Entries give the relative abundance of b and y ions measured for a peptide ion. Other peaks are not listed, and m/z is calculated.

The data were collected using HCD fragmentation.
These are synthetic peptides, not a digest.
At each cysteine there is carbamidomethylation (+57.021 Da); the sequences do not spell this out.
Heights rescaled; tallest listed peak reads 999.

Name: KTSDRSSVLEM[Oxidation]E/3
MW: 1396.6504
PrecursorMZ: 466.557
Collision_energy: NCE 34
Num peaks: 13
148.060 999 y1
230.150 31 b2
295.096 278 y2
381.691 109 b7^2+
431.225 958 b8^2+
487.767 947 b9^2+
552.288 951 b10^2+
588.310 21 b5
625.806 81 b11^2+
762.374 79 b7
861.442 196 b8
974.527 81 b9
1103.569 50 b10

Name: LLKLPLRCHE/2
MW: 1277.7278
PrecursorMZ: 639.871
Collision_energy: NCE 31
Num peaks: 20
148.060 12 y1
227.175 61 b2
285.119 24 y2
355.270 86 b3
406.198 95 y6^2+
445.150 18 y3
462.740 40 y7^2+
468.354 309 b4
526.787 218 y8^2+
565.407 4 b5
566.345 55 b9^2+
583.329 81 y9^2+
601.251 26 y4
714.335 29 y5
811.388 999 y6
834.592 9 b7
924.472 289 y7
994.623 7 b8
1052.567 141 y8
1165.651 9 y9

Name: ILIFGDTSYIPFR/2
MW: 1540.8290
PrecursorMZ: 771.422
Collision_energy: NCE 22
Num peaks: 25
175.119 22 y1
227.175 858 b2
322.187 22 y2
340.259 455 b3
419.240 999 y3
487.328 110 b4
532.324 192 y4
544.349 41 b5
601.796 147 y10^2+
658.338 680 y11^2+
659.376 55 b6
695.388 124 y5
714.880 81 y12^2+
760.424 57 b7
782.420 165 y6
847.456 43 b8
883.467 160 y7
998.494 158 y8
1010.519 162 b9
1055.516 687 y9
1123.603 274 b10
1202.584 957 y10
1220.656 5 b11
1315.668 349 y11
1428.752 16 y12